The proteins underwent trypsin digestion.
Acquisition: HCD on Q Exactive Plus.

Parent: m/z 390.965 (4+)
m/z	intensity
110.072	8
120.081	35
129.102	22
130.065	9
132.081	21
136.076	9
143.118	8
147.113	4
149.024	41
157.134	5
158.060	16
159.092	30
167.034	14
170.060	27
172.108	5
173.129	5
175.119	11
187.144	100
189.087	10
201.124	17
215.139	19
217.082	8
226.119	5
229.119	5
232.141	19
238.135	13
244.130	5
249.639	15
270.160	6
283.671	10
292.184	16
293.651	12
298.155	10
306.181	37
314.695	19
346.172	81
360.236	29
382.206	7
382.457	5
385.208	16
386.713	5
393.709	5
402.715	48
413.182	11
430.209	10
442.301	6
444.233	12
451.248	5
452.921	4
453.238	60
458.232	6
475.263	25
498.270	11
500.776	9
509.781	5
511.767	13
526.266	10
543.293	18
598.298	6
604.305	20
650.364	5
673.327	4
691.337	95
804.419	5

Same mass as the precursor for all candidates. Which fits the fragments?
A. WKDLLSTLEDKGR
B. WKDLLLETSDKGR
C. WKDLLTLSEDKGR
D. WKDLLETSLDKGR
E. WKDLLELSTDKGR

C (WKDLLTLSEDKGR).

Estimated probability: 99%
Marked peaks: 187.144 = internal LT-CO | 691.337 = y6 | 346.172 = y6++ | 453.238 = y8++ | 402.715 = y7++ | 159.092 = y4+++ | 360.236 = y3 | 475.263 = y4 | 604.305 = y5 | 232.141 = y2 | 215.139 = internal LT | 543.293 = b4 | 201.124 = internal LS | 238.135 = y4++ | 444.233 = y8-H2O++ | 293.651 = y5-H2O++ | 413.182 = b3-NH3 | 175.119 = y1 | 189.087 = internal SE-CO | 298.155 = b2-NH3 | 526.266 = b4-NH3 | 430.209 = b3 | 500.776 = y9-H2O++ | 217.082 = internal SE | 458.232 = y4-NH3 | 244.130 = internal KD | 509.781 = y9++ | 393.709 = y7-H2O++ | 172.108 = y3-NH3++ | 386.713 = precursor-NH3++++ | 229.119 = internal DL | 173.129 = internal LS-CO | 804.419 = y7 | 673.327 = y6-H2O